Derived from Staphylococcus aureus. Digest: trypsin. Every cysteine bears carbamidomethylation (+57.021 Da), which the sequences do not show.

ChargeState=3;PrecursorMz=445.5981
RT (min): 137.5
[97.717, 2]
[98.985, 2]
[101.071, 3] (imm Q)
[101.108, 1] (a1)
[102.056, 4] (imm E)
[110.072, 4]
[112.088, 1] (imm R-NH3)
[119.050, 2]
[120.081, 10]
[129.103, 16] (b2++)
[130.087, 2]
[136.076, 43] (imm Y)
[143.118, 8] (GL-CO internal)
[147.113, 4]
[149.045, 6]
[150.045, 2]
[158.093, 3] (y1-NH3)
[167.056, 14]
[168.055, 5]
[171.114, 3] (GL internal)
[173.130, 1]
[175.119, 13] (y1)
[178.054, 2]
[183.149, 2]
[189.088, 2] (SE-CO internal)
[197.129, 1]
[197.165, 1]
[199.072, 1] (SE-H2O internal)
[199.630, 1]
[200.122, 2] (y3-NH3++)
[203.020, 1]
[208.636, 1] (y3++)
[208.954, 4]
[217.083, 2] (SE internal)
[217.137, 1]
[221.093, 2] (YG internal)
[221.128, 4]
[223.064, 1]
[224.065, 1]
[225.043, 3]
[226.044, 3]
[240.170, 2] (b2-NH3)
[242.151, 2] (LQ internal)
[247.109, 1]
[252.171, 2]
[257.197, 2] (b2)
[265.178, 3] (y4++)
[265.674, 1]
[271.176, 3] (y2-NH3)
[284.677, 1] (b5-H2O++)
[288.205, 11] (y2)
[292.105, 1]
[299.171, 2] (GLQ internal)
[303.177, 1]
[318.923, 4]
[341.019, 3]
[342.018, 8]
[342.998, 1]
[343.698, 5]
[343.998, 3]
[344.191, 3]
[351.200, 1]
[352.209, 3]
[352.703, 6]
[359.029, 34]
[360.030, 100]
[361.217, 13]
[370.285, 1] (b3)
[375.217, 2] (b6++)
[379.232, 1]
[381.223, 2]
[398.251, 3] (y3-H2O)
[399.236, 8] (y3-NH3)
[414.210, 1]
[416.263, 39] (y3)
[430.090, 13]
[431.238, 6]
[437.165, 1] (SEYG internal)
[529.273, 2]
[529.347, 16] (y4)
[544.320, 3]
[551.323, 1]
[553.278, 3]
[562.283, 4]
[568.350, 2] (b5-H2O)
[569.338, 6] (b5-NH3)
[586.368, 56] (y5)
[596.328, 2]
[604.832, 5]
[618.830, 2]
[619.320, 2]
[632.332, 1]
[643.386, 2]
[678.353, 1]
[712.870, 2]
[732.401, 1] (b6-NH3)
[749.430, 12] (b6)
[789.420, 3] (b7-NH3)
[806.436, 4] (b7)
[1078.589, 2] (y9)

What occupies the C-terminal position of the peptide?
Arginine, symbol R.

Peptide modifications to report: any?
Negative.

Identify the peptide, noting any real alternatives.
* KKLSEYGLQLR [very high]

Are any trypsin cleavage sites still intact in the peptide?
Missed cleavage count: 2; located after K1 and K2.

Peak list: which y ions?
y1, y2, y3, y4, y5 and y9.